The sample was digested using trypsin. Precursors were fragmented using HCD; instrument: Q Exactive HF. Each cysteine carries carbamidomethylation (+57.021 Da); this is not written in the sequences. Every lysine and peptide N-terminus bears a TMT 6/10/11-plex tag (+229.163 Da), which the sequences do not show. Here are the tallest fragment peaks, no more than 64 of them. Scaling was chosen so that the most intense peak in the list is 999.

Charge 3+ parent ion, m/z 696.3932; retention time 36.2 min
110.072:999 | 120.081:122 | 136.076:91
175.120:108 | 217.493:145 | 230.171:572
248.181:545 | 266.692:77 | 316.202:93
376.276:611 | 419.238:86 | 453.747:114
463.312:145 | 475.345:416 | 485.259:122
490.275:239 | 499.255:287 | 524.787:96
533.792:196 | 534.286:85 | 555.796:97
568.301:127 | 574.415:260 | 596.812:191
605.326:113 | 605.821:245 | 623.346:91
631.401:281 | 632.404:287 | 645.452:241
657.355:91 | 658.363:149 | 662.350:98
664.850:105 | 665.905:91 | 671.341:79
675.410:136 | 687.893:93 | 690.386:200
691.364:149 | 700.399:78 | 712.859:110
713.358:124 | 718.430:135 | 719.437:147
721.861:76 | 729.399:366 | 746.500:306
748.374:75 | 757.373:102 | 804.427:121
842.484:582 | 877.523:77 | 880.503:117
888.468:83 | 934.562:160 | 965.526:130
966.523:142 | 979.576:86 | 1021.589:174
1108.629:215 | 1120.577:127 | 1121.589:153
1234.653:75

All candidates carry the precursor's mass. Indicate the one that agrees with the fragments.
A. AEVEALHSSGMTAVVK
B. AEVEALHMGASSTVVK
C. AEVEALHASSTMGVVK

A, AEVEALHSSGMTAVVK. Matches among the b and y ions: 18 for A, 11 for B and 10 for C.

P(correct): 0.99
Ion assignments: 376.276 -> y1+ +K, 475.345 -> y2+ +V, 574.415 -> y3+ +V, 645.452 -> y4+ +A, 746.500 -> y5+ +T, 934.562 -> y7+ +GM, 1021.589 -> y8+ +S, 1108.629 -> y9+ +S, 623.346 -> y10++ +H, 658.363 -> b4+, 729.399 -> b5+ +A, 842.484 -> b6+ +L, 490.275 -> b7++ +H, 533.792 -> b8++ +S, 605.821 -> b10++ +SG, 671.341 -> b11++ +M, 721.861 -> b12++ +T, 757.373 -> b13++ +A, 524.787 -> b8-H2O++, 568.301 -> b9-H2O++, 596.812 -> b10-H2O++, 712.859 -> b12-H2O++, 748.374 -> b13-H2O++, 690.386 -> prec-H2O+++, 110.072 -> Imm-H, 230.171 -> whole tag, 713.358 -> b12-H2O++ M+1